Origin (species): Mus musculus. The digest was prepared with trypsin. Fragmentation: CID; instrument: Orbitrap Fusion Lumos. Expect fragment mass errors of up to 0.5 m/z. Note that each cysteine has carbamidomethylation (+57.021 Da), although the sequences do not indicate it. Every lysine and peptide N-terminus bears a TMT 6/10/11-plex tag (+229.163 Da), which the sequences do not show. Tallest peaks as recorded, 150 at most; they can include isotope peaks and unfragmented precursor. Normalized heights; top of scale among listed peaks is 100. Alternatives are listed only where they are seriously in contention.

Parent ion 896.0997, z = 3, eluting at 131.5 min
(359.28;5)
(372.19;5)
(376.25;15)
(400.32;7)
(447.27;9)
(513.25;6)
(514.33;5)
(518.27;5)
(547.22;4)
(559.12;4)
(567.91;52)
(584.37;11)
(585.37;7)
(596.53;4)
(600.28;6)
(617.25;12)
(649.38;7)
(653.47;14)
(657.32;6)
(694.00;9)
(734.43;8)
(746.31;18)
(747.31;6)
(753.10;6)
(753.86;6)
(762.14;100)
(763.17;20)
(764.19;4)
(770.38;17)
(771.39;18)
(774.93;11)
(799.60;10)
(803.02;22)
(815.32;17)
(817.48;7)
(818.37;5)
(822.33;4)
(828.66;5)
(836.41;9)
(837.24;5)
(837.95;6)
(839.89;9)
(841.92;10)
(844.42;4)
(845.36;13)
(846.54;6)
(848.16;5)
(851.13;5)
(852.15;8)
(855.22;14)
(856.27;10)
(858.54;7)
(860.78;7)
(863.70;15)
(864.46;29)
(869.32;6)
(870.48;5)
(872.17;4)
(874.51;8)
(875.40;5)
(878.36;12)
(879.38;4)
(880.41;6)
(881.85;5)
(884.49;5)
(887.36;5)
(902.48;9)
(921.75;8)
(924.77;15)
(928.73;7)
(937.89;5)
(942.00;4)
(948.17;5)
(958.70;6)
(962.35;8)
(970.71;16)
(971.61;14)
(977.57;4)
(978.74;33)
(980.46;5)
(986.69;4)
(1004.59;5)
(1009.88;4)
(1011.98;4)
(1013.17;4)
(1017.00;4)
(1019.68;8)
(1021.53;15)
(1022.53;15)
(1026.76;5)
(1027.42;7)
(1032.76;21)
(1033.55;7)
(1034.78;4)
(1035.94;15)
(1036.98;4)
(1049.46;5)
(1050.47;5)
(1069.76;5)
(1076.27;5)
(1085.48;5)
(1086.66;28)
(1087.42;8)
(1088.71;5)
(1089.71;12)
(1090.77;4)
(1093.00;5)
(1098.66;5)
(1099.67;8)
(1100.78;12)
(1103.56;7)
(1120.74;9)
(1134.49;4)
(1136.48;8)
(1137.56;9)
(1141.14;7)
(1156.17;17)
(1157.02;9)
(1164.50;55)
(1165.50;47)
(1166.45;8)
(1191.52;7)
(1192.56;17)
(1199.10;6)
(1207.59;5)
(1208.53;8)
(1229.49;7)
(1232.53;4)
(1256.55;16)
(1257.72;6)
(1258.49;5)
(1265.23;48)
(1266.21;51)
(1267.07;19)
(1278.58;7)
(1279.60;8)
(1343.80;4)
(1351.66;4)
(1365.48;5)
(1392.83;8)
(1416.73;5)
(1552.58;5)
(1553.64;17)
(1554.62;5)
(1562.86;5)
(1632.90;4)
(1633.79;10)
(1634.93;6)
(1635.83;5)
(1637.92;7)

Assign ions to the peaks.
376.25 y1 +K; 447.27 y2 +A; 518.27 y3 +A; 649.38 y4 +M; 864.46 y6 +TN; 978.74 y7 +N; 567.91 y8^2+ +R; 762.14 y11^2+ +WSD; 921.75 y14^2+ +GFD; 1035.94 y16^2+ +EV; 617.25 b3 +EEE; 746.31 b4 +E; 845.36 b5 +V; 902.48 b6 +G; 1049.46 b7 +F; 1552.58 b11; 855.22 b12^2+ +R; 1120.74 b17^2+; 1156.17 b18^2+ +A; 1021.53 a7; 1136.48 a8; 1164.50 b8 or y18^2+; 747.31 b4 iso1

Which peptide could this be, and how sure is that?
* EEEEVGFDWSDRNTNMAAK [99%]

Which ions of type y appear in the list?
y1, y2, y3, y4, y6, y7, y8, y11, y14 and y16.

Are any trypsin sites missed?
No cut occurred after R12, so the count is 1.

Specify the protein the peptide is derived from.
Plectin (Plec, Q9QXS1), residues 781 to 799.

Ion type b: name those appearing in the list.
b3, b4, b5, b6, b7, b11, b12, b17 and b18.